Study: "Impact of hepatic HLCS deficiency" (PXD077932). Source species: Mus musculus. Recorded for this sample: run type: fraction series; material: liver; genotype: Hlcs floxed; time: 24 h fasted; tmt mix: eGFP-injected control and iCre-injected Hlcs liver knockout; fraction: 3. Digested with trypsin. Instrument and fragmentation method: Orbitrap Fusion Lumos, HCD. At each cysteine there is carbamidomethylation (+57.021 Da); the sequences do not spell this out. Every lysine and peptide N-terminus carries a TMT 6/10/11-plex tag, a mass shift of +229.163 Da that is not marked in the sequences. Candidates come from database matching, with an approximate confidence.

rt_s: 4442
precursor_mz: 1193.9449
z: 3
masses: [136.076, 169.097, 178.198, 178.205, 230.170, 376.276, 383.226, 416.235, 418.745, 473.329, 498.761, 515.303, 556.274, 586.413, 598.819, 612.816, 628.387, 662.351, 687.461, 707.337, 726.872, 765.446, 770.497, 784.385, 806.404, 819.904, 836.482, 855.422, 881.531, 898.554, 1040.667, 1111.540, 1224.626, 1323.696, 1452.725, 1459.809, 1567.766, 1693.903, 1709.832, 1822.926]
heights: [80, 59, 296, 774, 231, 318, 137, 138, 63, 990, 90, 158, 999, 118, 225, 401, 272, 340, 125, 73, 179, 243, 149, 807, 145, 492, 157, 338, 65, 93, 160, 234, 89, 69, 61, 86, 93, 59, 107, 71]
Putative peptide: ADVIHACDIVEDAAIAYGYNNIQM(+15.99)TLPK
How sure: firm
Modifications: oxidation on M24
Formula: C152[13C]8H253N37[15N]2O49S2
Monoisotopic mass: 3578.8155 Da
Mass error: -0.7 ppm
Cleavages seen: 18 of 27
Protein match: Phenylalanine--tRNA ligase beta subunit (Farsb, Q9WUA2)
Location: 356-383
Assignments: Y immonium = 136.076, tag ion = 230.170, y(1) = 376.276, b(5)++ = 383.226, b(2) = 416.235, b(6)++ = 418.745, y(2) = 473.329, b(7)++ = 498.761, b(3) = 515.303, b(8)++ = 556.274, y(3) = 586.413, b(9)++ = 612.816, b(4) = 628.387, b(10)++ = 662.351, y(4) = 687.461, b(11)++ = 726.872, b(5) = 765.446, y(5)-CH4SO = 770.497, b(12)++ = 784.385, b(13)++ = 819.904, b(6) = 836.482, b(14)++ = 855.422, y(6)-CH4SO = 898.554, b(8) = 1111.540, b(9) = 1224.626, b(10) = 1323.696, b(11) = 1452.725, y(11)-CH4SO = 1459.809, b(12) = 1567.766, y(13)-CH4SO = 1693.903, b(14) = 1709.832, b(15) = 1822.926